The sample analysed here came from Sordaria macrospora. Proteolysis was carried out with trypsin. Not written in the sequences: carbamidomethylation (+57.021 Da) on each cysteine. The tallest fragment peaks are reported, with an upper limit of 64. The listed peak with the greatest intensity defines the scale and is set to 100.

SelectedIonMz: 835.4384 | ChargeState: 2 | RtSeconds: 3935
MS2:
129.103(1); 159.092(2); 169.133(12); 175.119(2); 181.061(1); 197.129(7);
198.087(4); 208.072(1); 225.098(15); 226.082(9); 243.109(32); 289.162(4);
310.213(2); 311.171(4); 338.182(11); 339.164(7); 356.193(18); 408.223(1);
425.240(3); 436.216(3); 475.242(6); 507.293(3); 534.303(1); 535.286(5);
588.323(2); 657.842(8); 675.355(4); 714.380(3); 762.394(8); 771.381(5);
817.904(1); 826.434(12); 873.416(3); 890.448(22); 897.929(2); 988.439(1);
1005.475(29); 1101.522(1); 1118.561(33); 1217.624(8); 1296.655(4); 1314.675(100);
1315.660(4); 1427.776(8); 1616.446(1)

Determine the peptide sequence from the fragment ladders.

The 2+ precursor at m/z 835.4384 corresponds to a neutral mass of 1668.862 Da.

y ions in order from the C-terminus, measured from water plus a proton (19.018):
y1 175.119: +156.101 = R
y2 289.162: +114.043 = N
y3 475.242: +186.080 = W
y4 588.323: +113.081 = L/I
y5 675.355: +87.032 = S
y6 762.394: +87.039 = S
y7 890.448: +128.054 = Q
y8 1005.475: +115.027 = D
y9 1118.561: +113.086 = L/I
y10 1217.624: +99.063 = V
y11 1314.675: +97.051 = P
y12 1427.776: +113.101 = L/I
Intact peptide (MH+) less the final y ion: 242.09 = a gap that may be N + Q (this step gives no order)

b ions, from the N-terminus, starting at a proton (1.007):
b2 243.109: +242.102 = a gap that may be N + Q (this step gives no order)
b3 356.193: +113.084 = L/I

These singly charged ions give only part of the sequence: <242.102>LPVLDQSSLWNR. Mass does not tell L from I, so L stands for either.

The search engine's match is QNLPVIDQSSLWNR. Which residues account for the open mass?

242.102 = QN (calculated 242.102)
Whole peptide: calculated 1668.858 Da, measured 1668.862.

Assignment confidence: 0.99
Annotated peaks:
| m/z | ion |
|---|---|
| 1314.68 | y11 |
| 1118.56 | y9 |
| 243.11 | b2 |
| 1005.48 | y8 |
| 890.45 | y7 |
| 356.19 | b3 |
| 225.10 | b2-H2O |
| 169.13 | internal PV-CO |
| 826.43 | precursor-H2O++ |
| 338.18 | b3-H2O |
| 226.08 | b2-NH3 |
| 762.39 | y6 |
| 1427.78 | y12 |
| 657.84 | y11++ |
| 1217.62 | y10 |
| 197.13 | internal PV |
| 339.16 | b3-NH3 |
| 475.24 | y3 |
| 535.29 | b5-NH3 |
| 289.16 | y2 |
| 675.36 | y5 |
| 1296.66 | y11-H2O |
| 714.38 | y12++ |
| 425.24 | internal PVID |
| 873.42 | y7-NH3 |
| 436.22 | b4-NH3 |
| 588.32 | y4 |
| 175.12 | y1 |
| 310.21 | internal LPV |
| 159.09 | Imm-W |
| 534.30 | b5-H2O |
| 988.44 | y8-NH3 |
| 1101.52 | y9-NH3 |